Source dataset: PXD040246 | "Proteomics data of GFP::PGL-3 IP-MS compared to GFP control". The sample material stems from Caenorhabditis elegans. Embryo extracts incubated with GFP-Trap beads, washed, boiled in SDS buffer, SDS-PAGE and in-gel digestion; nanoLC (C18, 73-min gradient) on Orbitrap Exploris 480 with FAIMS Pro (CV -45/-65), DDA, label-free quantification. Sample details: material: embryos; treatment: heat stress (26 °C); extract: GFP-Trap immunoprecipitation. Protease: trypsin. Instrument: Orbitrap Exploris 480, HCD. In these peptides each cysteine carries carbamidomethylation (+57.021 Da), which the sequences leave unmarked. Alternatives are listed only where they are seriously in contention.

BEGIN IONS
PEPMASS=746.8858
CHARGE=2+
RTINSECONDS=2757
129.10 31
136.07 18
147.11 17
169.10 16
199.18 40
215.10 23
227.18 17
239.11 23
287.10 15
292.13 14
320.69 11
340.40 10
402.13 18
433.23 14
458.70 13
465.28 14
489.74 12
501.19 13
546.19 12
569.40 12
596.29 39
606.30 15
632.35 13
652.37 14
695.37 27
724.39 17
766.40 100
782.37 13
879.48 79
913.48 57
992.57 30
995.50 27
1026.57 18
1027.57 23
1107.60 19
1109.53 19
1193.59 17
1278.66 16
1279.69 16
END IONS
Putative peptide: VDGNDLLAVYNATK, secure, 99%
Chemical formula: C65H105N17O23 | Mass error: +0.1 ppm | Intensity explained: 54% | Bonds covered: 9 of 13 | Order not fixed by the main ion series: V1-D2, G3-N4, N11-T13
Assigned peaks: 129.10 -> y1-H2O, 136.07 -> imm(Y), 147.11 -> y1, 199.18 -> internal LL-CO, 215.10 -> b2, 227.18 -> internal LL, 433.23 -> y4, 501.19 -> b5, 596.29 -> y5, 695.37 -> y6, 766.40 -> y7, 879.48 -> y8, 992.57 -> y9, 1107.60 -> y10, 1278.66 -> y12